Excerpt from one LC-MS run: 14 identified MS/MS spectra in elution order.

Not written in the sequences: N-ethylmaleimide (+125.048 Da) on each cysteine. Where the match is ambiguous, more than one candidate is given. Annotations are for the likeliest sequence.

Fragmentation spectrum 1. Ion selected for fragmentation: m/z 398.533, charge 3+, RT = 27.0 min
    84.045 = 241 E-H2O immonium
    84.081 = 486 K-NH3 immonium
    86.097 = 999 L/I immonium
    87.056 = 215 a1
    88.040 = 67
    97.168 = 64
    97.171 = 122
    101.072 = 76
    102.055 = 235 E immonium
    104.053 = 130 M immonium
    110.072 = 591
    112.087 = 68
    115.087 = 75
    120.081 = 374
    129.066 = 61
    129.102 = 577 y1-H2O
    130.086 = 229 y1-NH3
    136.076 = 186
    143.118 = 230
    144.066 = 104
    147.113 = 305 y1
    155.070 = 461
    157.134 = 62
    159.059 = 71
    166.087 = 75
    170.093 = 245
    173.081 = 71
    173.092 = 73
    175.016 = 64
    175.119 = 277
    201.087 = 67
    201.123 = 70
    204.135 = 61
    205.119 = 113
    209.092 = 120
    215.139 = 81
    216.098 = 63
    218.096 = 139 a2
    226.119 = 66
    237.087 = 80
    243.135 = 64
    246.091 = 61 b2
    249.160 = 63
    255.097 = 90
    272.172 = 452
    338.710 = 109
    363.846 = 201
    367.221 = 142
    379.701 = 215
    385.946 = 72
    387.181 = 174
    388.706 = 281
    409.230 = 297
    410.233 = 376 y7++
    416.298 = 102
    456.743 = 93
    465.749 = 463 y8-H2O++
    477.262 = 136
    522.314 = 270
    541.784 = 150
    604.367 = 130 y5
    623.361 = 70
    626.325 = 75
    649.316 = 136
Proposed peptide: NMETNSELKK, 0.90
Protein's organism: Drosophila melanogaster | Residues whose order the peaks leave open: N1-M2, T4-N5, S6-K9

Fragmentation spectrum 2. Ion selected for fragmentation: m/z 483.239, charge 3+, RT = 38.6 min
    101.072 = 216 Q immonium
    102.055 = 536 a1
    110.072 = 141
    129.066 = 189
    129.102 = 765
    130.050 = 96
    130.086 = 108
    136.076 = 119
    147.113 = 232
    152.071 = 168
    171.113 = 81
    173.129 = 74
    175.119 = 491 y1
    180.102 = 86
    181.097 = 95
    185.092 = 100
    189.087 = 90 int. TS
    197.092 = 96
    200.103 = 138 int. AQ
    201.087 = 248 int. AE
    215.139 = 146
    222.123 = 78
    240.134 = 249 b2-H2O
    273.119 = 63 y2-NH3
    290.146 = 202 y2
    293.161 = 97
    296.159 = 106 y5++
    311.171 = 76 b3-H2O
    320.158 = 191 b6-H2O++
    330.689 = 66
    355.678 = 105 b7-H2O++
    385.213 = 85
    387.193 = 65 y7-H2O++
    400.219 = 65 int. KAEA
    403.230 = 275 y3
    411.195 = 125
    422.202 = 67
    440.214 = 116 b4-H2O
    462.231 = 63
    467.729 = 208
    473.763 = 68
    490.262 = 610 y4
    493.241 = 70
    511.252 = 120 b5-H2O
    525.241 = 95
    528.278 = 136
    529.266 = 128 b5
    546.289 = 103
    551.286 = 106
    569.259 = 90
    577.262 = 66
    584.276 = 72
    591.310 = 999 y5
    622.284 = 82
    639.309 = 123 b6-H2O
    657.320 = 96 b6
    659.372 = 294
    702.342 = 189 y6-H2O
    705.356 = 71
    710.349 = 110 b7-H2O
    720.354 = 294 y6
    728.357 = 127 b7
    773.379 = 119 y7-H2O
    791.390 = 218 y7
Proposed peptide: EKAEAQAETSIDR, 0.99
Protein's organism: Drosophila melanogaster | Residues whose order the peaks leave open: E1-A5

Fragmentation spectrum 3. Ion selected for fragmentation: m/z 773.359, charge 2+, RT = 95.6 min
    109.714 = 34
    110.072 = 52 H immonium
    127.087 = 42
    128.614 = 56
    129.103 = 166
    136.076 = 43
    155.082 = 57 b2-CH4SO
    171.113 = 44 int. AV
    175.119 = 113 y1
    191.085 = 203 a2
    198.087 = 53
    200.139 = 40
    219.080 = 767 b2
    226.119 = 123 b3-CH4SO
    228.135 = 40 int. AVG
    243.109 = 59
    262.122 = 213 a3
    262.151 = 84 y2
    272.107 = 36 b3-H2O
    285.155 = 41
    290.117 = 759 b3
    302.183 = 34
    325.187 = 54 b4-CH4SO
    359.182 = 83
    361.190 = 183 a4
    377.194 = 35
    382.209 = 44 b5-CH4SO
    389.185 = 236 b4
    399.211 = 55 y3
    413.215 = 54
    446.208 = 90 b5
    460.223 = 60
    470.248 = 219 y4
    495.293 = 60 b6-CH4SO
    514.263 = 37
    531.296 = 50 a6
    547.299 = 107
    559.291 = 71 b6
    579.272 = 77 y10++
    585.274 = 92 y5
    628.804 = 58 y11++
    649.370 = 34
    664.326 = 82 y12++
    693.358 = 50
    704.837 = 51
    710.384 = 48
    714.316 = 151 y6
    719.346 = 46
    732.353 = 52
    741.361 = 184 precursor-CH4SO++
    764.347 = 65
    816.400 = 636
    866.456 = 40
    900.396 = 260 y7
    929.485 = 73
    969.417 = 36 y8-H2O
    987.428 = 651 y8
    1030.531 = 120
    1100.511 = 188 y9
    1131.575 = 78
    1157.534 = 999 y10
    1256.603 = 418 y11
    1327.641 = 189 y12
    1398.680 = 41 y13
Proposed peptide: M[+15.9949]AAVGLSWEDAHSR, 0.99
Residues whose order the peaks leave open: none

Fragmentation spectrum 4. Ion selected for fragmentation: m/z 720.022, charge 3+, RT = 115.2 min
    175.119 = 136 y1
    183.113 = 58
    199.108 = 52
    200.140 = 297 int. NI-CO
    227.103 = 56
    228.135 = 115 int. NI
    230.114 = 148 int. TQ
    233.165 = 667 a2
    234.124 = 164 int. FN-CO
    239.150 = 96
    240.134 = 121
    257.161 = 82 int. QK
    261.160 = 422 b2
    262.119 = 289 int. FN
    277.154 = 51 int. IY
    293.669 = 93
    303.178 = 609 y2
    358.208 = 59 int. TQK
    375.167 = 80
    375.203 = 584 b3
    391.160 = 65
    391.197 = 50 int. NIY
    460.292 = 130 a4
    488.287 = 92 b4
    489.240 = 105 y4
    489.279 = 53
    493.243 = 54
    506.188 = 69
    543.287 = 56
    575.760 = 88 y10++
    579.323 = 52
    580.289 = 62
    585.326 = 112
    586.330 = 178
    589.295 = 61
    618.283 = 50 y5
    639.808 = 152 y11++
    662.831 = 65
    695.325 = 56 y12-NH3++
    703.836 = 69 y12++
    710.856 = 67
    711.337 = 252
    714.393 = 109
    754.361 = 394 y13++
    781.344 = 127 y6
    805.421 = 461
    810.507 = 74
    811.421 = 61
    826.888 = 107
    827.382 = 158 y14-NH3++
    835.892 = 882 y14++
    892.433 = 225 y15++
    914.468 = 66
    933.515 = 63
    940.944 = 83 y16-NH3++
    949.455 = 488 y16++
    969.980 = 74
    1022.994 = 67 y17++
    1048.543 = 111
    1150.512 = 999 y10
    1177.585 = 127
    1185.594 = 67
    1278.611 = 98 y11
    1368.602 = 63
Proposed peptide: LFNIYTQKPNGTYEADQR, 0.99
Residues whose order the peaks leave open: P9-T12, A15-D16

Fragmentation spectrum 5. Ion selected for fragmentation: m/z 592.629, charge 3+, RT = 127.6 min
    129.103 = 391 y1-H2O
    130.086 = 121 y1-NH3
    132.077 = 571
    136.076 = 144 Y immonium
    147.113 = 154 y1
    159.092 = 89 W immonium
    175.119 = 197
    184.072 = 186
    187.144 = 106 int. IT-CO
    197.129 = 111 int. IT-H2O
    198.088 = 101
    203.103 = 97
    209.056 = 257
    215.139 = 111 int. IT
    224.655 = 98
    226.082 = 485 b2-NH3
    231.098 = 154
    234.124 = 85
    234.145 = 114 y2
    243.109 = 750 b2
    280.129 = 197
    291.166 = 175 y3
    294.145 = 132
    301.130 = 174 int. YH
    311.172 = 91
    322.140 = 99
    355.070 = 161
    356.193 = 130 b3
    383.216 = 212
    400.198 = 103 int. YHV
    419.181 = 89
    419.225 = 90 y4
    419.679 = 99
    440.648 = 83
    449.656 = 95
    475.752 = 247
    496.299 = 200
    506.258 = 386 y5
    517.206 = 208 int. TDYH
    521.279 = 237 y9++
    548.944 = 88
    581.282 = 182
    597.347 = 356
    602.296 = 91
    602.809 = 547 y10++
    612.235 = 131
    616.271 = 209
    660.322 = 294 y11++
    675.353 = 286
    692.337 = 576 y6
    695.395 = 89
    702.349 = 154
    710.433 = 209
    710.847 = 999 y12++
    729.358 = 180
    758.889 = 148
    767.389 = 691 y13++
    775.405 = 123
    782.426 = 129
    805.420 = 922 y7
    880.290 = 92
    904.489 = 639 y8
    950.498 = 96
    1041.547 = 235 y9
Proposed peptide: NQITDYHVLWSQGSK, 0.99
Protein's organism: Drosophila melanogaster | Residues whose order the peaks leave open: N1-Q2
Looks chimeric with: TEFKECTVLTIAHR/3 at m/z 591.64, with y1 175.119, b2 231.098, y3 383.216, y4 496.299, y5 597.347, y6 710.433

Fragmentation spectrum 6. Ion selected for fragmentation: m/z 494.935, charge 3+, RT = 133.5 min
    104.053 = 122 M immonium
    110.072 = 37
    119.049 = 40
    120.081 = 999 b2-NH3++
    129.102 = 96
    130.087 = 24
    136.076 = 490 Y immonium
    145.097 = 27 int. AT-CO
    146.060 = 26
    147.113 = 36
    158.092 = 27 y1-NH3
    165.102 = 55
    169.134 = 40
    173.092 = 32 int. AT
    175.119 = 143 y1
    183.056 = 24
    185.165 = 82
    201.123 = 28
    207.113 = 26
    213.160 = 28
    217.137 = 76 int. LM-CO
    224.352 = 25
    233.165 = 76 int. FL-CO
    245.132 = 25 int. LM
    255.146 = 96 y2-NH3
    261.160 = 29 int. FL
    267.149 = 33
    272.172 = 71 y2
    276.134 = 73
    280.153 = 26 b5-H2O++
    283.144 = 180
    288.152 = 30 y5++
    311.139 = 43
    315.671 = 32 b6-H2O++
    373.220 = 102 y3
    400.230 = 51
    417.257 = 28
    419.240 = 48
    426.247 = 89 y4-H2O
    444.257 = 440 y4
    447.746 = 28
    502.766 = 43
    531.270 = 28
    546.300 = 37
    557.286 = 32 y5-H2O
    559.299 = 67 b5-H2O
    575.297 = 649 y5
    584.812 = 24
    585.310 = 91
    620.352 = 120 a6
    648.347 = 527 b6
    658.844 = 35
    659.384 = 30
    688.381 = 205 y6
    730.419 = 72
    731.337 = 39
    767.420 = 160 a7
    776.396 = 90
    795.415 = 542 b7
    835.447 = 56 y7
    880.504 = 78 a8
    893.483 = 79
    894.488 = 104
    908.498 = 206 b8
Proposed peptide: RVAYSAFLMATPR, 0.99
Protein's organism: Drosophila melanogaster | Residues whose order the peaks leave open: R1-A6
Looks chimeric with: YFFQYALENKR/3 at m/z 493.59, with b2 311.139, y3 417.257, y4 546.300, y5 659.384, y6 730.419, y7 893.483

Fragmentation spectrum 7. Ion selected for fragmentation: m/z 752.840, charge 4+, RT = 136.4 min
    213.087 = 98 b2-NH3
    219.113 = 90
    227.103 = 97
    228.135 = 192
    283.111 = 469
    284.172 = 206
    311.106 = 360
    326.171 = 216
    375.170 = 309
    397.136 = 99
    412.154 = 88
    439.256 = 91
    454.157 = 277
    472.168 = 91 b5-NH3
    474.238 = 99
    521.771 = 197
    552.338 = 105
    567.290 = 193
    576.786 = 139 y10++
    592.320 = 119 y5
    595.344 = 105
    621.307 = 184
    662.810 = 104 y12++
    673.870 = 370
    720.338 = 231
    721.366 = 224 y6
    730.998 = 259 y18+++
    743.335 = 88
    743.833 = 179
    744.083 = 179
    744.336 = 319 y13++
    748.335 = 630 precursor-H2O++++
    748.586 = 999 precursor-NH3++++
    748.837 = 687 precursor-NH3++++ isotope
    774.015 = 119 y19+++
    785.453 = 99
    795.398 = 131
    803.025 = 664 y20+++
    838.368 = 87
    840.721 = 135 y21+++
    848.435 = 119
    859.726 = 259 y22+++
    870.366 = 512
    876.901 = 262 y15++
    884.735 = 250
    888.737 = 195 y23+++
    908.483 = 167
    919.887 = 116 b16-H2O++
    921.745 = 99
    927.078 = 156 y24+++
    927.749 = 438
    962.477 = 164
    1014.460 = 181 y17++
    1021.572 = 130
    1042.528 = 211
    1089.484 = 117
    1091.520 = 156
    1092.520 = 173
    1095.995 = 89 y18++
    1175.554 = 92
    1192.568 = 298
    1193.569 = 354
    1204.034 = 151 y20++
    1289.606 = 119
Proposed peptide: QTDSGLSEYFQHQYGDESSKEFQAAR, 0.99
Protein's organism: Drosophila melanogaster | Residues whose order the peaks leave open: Q1-T2, F10-Q11, H12-Q13, G15-D16, E17-K20, F22-R26

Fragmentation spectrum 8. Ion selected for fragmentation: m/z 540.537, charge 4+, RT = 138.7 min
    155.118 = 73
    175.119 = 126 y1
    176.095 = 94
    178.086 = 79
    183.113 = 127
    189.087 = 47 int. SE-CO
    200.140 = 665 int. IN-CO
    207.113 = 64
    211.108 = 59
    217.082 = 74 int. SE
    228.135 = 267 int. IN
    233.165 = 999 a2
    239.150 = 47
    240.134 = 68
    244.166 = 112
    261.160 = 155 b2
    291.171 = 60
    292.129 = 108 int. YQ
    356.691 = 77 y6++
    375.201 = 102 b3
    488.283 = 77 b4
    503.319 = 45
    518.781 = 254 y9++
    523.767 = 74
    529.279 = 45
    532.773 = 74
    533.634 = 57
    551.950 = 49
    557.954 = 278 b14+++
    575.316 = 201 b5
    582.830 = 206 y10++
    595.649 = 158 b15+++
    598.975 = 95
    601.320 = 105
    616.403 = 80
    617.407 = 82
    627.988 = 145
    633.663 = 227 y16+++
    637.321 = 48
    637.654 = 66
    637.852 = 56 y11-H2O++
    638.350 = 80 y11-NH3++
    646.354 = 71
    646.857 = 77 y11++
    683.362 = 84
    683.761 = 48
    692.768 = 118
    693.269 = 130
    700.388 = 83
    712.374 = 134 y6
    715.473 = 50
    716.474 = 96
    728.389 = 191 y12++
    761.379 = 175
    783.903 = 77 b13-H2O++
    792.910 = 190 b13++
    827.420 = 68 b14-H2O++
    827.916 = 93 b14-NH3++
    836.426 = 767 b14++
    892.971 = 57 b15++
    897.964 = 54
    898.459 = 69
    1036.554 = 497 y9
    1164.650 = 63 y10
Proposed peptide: FINLSEYQKPNLHSLAER, 0.99
Protein's organism: Drosophila melanogaster | Residues whose order the peaks leave open: F1-I2, P10-L12, A16-E17

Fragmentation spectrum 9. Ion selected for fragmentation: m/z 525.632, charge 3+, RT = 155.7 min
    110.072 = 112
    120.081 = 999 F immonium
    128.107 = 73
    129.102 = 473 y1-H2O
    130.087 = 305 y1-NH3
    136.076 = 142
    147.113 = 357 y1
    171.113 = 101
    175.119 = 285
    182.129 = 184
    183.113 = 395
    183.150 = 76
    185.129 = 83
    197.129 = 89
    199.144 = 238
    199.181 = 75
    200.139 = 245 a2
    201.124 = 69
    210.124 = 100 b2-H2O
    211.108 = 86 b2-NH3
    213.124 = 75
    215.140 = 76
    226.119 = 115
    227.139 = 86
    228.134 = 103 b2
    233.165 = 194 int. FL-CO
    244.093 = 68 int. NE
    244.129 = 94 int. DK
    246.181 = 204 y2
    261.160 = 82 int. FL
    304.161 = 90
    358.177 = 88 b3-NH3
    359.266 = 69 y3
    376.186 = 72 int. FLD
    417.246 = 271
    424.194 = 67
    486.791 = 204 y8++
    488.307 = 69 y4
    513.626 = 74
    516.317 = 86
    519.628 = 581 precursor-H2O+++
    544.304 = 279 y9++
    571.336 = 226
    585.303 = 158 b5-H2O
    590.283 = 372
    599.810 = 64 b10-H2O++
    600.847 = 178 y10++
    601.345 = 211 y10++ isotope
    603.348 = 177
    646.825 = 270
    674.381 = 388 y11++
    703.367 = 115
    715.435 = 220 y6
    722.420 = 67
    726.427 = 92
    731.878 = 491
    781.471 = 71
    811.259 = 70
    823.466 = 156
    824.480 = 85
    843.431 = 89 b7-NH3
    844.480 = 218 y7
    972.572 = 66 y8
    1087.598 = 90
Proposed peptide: QVFLDKELNEIVK, 0.99
Protein's organism: Drosophila melanogaster | Residues whose order the peaks leave open: Q1-V2, L8-N9

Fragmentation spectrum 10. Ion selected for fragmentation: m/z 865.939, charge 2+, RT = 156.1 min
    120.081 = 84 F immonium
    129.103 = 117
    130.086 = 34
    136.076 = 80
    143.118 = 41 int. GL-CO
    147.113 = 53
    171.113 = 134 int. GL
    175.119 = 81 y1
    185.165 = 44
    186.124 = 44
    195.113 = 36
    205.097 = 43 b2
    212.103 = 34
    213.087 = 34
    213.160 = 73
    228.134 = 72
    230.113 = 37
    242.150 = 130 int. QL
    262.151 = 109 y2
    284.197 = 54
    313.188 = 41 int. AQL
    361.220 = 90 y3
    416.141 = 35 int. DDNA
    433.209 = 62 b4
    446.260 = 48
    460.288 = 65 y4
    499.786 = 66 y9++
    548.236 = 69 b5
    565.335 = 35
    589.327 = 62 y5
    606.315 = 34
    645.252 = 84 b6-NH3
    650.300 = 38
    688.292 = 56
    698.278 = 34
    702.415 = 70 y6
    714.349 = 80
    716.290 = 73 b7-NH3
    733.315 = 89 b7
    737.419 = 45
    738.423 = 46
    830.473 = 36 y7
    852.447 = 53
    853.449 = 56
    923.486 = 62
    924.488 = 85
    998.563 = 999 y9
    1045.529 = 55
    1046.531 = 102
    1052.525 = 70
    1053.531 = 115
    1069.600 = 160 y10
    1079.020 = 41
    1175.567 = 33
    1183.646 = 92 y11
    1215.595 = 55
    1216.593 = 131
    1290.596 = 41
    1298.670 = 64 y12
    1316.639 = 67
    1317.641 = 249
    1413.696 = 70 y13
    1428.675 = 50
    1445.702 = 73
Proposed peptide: FGLDDNAPAQLEVVSR, 0.99
Residues whose order the peaks leave open: F1-G2, P8-A9

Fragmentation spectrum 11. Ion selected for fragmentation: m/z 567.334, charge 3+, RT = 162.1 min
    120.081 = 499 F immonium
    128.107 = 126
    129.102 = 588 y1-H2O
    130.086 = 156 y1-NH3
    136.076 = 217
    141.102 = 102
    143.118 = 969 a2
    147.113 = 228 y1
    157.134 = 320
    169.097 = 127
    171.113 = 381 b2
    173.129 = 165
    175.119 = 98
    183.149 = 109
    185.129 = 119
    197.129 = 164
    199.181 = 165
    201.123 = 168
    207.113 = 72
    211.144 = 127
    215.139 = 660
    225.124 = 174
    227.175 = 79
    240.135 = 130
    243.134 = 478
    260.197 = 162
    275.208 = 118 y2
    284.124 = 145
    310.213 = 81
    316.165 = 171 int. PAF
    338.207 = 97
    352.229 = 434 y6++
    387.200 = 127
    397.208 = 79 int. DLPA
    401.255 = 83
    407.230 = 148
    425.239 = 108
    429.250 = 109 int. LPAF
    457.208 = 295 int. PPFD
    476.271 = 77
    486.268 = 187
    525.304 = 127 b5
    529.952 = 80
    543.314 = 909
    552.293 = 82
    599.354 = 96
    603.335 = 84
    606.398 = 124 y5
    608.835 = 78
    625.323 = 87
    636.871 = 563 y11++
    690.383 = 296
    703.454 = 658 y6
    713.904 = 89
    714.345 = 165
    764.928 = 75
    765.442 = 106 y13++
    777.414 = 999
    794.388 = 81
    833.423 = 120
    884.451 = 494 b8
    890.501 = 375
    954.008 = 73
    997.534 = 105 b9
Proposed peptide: GIEKPPFDLPAFIKK, 0.90
Protein's organism: Drosophila melanogaster | Residues whose order the peaks leave open: G1-I2, E3-K4, P6-D8, A11-I13

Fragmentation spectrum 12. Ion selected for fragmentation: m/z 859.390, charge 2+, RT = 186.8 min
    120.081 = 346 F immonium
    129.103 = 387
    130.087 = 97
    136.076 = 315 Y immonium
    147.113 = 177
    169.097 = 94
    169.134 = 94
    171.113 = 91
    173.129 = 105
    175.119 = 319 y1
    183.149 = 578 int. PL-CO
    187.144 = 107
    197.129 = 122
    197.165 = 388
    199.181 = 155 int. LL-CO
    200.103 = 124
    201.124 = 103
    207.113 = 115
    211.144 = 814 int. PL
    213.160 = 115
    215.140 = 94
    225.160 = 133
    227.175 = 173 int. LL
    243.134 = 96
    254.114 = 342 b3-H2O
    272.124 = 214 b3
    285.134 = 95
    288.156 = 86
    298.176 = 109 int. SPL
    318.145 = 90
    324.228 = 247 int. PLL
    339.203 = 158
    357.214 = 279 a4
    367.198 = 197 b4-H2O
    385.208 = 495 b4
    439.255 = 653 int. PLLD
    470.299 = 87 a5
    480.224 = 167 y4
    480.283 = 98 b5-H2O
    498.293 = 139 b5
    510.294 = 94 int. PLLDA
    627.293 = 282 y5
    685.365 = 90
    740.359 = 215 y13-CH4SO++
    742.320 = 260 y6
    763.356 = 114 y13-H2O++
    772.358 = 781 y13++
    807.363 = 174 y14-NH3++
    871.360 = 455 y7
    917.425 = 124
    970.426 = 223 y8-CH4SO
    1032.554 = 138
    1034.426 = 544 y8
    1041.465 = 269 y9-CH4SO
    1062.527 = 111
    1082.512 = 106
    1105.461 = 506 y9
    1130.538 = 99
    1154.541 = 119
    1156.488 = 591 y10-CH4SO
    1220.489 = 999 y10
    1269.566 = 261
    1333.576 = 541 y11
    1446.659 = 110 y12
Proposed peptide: SSPLLDAYEDFSAM[+15.9949]R, 0.99
Protein's organism: Drosophila melanogaster | Residues whose order the peaks leave open: S12-M14

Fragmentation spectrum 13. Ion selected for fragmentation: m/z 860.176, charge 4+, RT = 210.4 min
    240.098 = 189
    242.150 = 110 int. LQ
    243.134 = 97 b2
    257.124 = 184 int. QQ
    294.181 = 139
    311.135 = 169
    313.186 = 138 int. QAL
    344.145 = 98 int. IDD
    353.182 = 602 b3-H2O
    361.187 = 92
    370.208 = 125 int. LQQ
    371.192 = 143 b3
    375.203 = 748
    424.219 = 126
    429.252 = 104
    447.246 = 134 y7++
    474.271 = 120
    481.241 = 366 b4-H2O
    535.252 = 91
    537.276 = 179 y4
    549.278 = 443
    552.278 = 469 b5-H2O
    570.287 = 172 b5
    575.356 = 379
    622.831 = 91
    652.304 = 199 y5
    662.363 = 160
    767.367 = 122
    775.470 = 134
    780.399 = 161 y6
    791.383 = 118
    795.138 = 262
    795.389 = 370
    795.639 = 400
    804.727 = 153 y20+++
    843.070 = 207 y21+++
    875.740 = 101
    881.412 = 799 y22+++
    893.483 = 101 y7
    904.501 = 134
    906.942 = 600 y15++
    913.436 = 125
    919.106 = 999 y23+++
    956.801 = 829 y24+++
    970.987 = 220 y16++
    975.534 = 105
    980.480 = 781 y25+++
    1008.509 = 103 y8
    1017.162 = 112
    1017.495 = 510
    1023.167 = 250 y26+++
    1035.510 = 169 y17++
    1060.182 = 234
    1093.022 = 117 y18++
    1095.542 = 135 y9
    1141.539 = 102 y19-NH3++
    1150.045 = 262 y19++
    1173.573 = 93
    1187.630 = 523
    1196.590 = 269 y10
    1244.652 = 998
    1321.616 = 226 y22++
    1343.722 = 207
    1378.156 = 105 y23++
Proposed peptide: ELQQALIDDINDEKPYNEITSDIKDFSQR, 0.99
Protein's organism: Drosophila melanogaster | Residues whose order the peaks leave open: E1-L2, P15-I19, F26-R29
Looks chimeric with: INFVGPDAESLPAIFK/2 at m/z 859.46, with y2 294.181, b3 375.203, b4 474.271, y5 575.356, y7 775.470, y11 1187.630, y12 1244.652, y13 1343.722

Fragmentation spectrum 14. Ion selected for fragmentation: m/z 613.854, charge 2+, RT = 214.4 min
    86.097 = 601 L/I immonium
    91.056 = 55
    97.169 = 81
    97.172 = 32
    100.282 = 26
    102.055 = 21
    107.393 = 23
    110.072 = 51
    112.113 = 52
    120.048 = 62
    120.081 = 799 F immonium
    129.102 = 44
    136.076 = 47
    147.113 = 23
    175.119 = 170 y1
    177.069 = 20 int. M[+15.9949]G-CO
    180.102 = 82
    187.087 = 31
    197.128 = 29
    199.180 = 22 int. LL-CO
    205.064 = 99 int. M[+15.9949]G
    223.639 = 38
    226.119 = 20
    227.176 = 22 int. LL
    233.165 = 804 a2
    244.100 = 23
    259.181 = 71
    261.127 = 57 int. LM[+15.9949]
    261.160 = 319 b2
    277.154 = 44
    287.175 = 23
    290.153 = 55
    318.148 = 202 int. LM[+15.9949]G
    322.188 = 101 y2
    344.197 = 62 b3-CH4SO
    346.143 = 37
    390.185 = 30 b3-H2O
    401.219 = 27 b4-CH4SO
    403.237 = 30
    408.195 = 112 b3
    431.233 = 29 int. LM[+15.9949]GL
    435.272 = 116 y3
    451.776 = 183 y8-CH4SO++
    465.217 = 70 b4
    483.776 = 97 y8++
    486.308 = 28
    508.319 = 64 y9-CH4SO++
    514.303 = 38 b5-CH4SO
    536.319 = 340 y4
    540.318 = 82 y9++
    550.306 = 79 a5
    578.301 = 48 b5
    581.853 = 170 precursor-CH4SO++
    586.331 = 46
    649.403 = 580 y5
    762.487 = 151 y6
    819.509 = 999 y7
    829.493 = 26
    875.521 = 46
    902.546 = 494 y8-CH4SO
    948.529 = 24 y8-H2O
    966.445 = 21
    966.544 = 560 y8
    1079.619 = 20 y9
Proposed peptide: FLM[+15.9949]GLLTLFR, 0.99
Protein's organism: Drosophila melanogaster | Residues whose order the peaks leave open: none

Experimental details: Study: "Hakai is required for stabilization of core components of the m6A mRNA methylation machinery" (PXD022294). In terms of species, the sample is from Drosophila melanogaster. The sample: strain: S2R+; material: cells; genotype: control knockdown (lacZ dsRNA). The digest was prepared with trypsin. Instrument: Q Exactive Plus, HCD.